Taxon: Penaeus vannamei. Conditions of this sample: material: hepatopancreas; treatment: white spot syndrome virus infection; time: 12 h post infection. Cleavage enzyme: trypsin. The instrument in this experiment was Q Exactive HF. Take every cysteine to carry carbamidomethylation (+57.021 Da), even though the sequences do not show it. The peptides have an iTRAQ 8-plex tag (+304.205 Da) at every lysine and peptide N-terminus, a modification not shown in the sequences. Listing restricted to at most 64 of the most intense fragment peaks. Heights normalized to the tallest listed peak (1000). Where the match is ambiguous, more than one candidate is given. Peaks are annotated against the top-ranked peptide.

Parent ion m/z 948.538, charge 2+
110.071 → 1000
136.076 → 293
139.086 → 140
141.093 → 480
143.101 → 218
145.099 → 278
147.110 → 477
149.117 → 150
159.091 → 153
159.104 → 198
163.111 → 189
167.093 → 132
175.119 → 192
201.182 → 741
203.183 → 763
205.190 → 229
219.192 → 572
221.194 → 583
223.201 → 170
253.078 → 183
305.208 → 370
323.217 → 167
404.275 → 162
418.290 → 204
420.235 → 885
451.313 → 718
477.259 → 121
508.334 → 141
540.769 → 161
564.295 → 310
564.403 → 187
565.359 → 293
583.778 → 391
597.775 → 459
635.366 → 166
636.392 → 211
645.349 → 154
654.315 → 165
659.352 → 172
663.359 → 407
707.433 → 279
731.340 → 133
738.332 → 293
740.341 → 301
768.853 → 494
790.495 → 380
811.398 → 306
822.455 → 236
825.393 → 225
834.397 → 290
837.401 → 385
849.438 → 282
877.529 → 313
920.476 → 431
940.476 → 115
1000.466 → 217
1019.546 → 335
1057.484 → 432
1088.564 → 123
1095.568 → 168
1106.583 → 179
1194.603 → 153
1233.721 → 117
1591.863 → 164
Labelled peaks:
  451.313 y1 +K
  564.403 y2 +L
  790.495 y4 +PE
  877.529 y5 +S
  1233.721 y8 +WAV
  420.235 b1 +D
  477.259 b2 +G
  564.295 b3 +S
  663.359 b4 +V
  849.438 b5 +W
  920.476 b6 +A
  1019.546 b7 +V
  1106.583 b8 +S
  645.349 b4-H2O
  1088.564 b8-H2O
  635.366 a4
  159.091 immonium W
ID: DGSVWAVSPELK
Posterior probability: 99%
Formula: C72[13C]14H138N20[15N]2O25; Monoisotopic mass: 1895.0614 Da; Observed mass: 1895.061 Da; Termini: one end was not made by the enzyme